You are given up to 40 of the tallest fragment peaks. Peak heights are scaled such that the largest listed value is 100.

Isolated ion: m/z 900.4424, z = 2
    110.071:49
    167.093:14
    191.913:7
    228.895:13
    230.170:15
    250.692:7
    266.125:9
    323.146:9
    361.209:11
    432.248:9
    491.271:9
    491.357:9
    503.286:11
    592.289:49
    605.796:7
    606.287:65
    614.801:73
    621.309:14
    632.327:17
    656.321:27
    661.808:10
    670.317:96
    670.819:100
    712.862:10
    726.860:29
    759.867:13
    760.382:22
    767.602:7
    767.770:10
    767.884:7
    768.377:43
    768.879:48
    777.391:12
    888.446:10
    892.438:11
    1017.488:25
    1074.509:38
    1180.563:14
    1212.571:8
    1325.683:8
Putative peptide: [TMT6plex]-MAAEQQEGHQITID
Estimated confidence: 99%
Formula: C72[13C]4H123N20[15N]O27S
Theoretical neutral mass: 1798.8723 Da
Explained intensity: 65%
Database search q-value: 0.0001
Order not fixed by the main ion series: T12-D14
Ions assigned: 110.071 imm. H | 230.170 whole tag | 266.125 int. HQ | 323.146 int. GHQ | 361.209 b1 | 432.248 b2 | 503.286 b3 | 606.287 b9^2 | 632.327 b4 | 661.808 b10-NH3^2 | 670.317 b10^2 | 670.819 b10^2 isotope | 726.860 b11^2 | 760.382 b5 | 768.377 b12-H2O^2 | 768.879 b12-H2O^2 isotope | 888.446 b6 | 1017.488 b7 | 1074.509 b8

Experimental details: organism=Lacticaseibacillus rhamnosus. Sample conditions: strain: BS-Pro-8 (KCTC 15876BP); material: bacterial vesicles (extracellular vesicles and cell-derived vesicles, pooled); method: TMT 6-plex, nano-LC C18, Orbitrap Exploris 480; tmt channels: extracellular vesicles and cell-derived vesicles. The digesting enzyme was trypsin. Spectra were acquired by HCD fragmentation.